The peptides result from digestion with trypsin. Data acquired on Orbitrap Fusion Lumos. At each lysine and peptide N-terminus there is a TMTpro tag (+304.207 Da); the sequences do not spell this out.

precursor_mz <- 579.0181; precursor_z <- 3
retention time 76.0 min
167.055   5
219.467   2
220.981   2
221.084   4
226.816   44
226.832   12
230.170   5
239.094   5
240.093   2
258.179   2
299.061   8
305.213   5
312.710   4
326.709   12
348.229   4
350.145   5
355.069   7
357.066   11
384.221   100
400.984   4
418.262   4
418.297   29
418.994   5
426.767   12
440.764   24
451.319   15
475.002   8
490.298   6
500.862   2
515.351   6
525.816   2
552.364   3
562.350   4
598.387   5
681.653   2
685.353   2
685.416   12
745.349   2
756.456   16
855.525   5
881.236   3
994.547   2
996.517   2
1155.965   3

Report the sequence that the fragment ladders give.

The neutral mass of the precursor (m/z 579.0181, 3+) is 1734.032 Da.

y series, C-terminal end first, starting from the mass of water plus a proton (19.018):
y1 451.319: +432.301 = K(+304.21)
y2 598.387: +147.068 = F
y3 685.416: +87.029 = S
y4 756.456: +71.040 = A
y5 855.525: +99.069 = V
Mass difference, last y ion to MH+: 879.51 = residues not identified by this step

For the b series, read from the N-terminus and start from a proton (1.007):
b1 418.297: +417.290 = L/I with the terminal +304.21
b2 515.351: +97.054 = P

Across the two ladders, b 515.351 to the complement of y 855.525: 365.17 = residues not identified by this step

Combined: LP<365.17>VASFK. These steps give only the mass of each gap. L stands for leucine or isoleucine, which have the same mass.

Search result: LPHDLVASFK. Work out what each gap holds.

HDL weighs 365.170, for the gap of 365.17.
The peptide's calculated mass is 1734.033 Da.

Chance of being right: 0.99
Explained peaks:
  305.213 cleaved tag
  326.709 b3²⁺
  350.145 int. PHD
  384.221 b4²⁺
  418.297 b1
  440.764 b5²⁺
  451.319 y1
  490.298 b6²⁺
  515.351 b2
  525.816 b7²⁺
  598.387 y2
  685.416 y3
  756.456 y4
  855.525 y5